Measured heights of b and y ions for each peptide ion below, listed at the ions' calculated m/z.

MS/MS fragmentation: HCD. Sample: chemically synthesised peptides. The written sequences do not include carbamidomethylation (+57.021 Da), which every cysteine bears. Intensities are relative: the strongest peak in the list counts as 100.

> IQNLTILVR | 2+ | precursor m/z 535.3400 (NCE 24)
175.119 4 y1+
242.150 43 b2+
274.187 3 y2+
356.193 13 b3+
387.271 7 y3+
469.277 7 b4+
478.798 12 y8++
500.355 8 y4+
570.325 2 b5+
601.403 28 y5+
714.487 14 y6+
828.530 100 y7+
956.589 6 y8+

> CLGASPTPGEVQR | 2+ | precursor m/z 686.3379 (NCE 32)
175.119 7 y1+
274.122 27 b2+
303.178 2 y2+
331.143 50 b3+
343.185 5 y6++
402.181 12 b4+
402.246 5 y3+
442.235 5 y8++
485.751 2 y9++
489.213 8 b5+
588.310 4 y5+
685.363 40 y6+
786.410 6 y7+
883.463 100 y8+
970.495 54 y9+
1041.532 13 y10+
1098.554 59 y11+

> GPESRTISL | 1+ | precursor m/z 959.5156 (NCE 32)
155.081 5 b2+
219.134 4 y2+
284.124 12 b3+
371.156 5 b4+
527.257 35 b5+
628.305 10 b6+
676.399 100 y6+
741.389 10 b7+
805.441 5 y7+
828.421 16 b8+
902.494 4 y8+

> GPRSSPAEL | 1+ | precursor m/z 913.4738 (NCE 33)
311.183 46 b3+
398.215 23 b4+
429.234 96 y4+
485.247 35 b5+
516.266 19 y5+
653.337 15 b7+
759.400 23 y7+
782.379 100 b8+

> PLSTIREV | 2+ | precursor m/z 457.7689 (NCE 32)
211.144 15 b2+
298.176 2 b3+
399.224 2 b4+
403.230 2 y3+
516.314 4 y4+
617.362 11 y5+
704.394 100 y6+
817.478 44 y7+

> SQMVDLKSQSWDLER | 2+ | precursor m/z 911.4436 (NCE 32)
175.119 29 y1+
216.098 100 b2+
347.138 34 b3+
417.246 33 y3+
532.273 7 y4+
561.234 8 b5+
574.788 7 y9++
674.318 6 b6+
688.844 6 y11++
718.352 13 y5+
738.378 9 y12++
803.898 8 y13++
805.384 15 y6+
889.445 9 b8+
933.442 15 y7+
1020.474 74 y8+
1148.569 37 y9+
1261.654 29 y10+
1376.680 46 y11+
1475.749 19 y12+
1606.789 13 y13+

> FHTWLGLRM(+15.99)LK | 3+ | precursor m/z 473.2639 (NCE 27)
147.113 5 y1+
260.197 2 y2+
285.135 51 b2+
367.223 1 y6++
386.182 4 b3+
423.765 5 y7++
516.805 15 y8++
567.329 100 y9++
579.797 2 b9++
635.858 14 y10++
733.439 8 y6+
846.523 6 y7+

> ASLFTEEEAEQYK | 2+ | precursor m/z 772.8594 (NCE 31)
147.113 9 y1+
159.076 10 b2+
272.160 20 b3+
310.176 18 y2+
419.229 4 b4+
438.235 20 y3+
520.277 3 b5+
567.277 16 y4+
637.283 3 y10++
638.314 24 y5+
767.357 23 y6+
896.400 41 y7+
1025.442 49 y8+
1126.490 100 y9+
1273.558 49 y10+
1386.642 4 y11+

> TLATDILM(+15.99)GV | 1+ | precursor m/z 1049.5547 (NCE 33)
175.108 1 y2+
215.139 79 b2+
286.176 51 b3+
322.143 68 y3+
387.224 15 b4+
435.227 39 y4+
502.251 100 b5+
548.311 5 y5+
615.335 50 b6+
728.419 14 b7+
875.454 2 b8+

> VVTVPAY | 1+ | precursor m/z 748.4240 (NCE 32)
199.144 22 b2+
253.118 11 y2+
300.192 44 b3+
350.171 100 y3+
399.260 3 b4+

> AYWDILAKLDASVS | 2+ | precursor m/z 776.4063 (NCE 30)
106.050 9 y1+
205.118 56 y2+
235.108 60 b2+
421.187 20 b3+
536.214 100 b4+
595.316 12 b10++
649.298 52 b5+
719.393 41 y7+
762.382 41 b6+
790.430 61 y8+
833.419 45 b7+
903.515 67 y9+
961.514 7 b8+
1016.599 24 y10+
1074.598 23 b9+
1131.626 24 y11+
1189.625 30 b10+
1260.662 20 b11+
1317.705 21 y12+
1347.694 25 b12+